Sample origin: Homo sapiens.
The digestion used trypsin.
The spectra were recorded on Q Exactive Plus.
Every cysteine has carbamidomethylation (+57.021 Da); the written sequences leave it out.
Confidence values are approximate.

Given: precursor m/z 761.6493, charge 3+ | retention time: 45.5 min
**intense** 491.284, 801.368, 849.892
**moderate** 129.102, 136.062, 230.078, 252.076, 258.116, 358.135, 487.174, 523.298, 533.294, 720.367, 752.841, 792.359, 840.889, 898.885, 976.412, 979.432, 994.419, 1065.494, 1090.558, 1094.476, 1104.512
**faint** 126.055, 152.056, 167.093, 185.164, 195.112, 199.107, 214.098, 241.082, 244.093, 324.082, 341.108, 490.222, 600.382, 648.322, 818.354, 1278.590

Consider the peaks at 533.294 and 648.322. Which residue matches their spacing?
Spacing 115.028 -> aspartate (D), residue mass 115.027.

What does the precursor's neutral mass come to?
Evaluating 3 × (m/z − 1.00728) gives 2281.926 Da.

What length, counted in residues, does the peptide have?
The peptide is 19 residues long.

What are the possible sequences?
NDQEPPPEALDFS[Phospho]DDEKEK, 0.99

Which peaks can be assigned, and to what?
129.102 [y1-18]; 195.112 [PP internal]; 230.078 [b2]; 244.093 [DQ internal]; 341.108 [b3-17]; 358.135 [b3]; 487.174 [b4]; 490.222 [y8-98^2]; 533.294 [y4]; 648.322 [y5]; 752.841 [y13-98^2]; 801.368 [y14-98^2]; 849.892 [y15-98^2]; 898.885 [y15^2]; 979.432 [y8-98]; 1094.476 [y9-98]; 1278.590 [y11-98]

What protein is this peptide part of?
H/ACA ribonucleoprotein complex non-core subunit NAF1 (NAF1, Q96HR8), residues 303 to 321.